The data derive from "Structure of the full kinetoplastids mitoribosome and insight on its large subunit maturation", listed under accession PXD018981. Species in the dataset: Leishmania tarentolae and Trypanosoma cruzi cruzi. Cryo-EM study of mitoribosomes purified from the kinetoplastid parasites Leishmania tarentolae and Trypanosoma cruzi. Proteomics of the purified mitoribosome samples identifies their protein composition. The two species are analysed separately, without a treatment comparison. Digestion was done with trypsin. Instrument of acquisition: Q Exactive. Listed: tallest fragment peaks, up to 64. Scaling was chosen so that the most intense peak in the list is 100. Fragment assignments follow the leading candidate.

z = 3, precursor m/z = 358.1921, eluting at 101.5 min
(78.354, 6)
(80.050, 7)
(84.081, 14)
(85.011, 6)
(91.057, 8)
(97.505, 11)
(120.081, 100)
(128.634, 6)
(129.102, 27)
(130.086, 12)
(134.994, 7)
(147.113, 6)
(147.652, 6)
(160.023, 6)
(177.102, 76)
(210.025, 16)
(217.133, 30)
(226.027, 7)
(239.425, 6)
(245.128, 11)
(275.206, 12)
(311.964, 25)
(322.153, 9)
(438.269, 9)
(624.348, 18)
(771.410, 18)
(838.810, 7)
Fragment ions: 147.11 = y1+ +K; 275.21 = y2+ +K; 438.27 = y3+ +Y; 624.35 = y4+ +W; 771.41 = y5+ +F; 129.10 = y1-H2O+; 130.09 = y1-NH3+; 177.10 = a2+; 217.13 = int FP-CO; 245.13 = int FP; 84.08 = imm(K-NH3); 120.08 = imm(F)
Assignment: GFPFWYKK
Confidence: firm, 99%
Chemical formula: C57H73N11O10 | Cleavages seen: 5 of 7 | Neutral mass: 1071.554 Da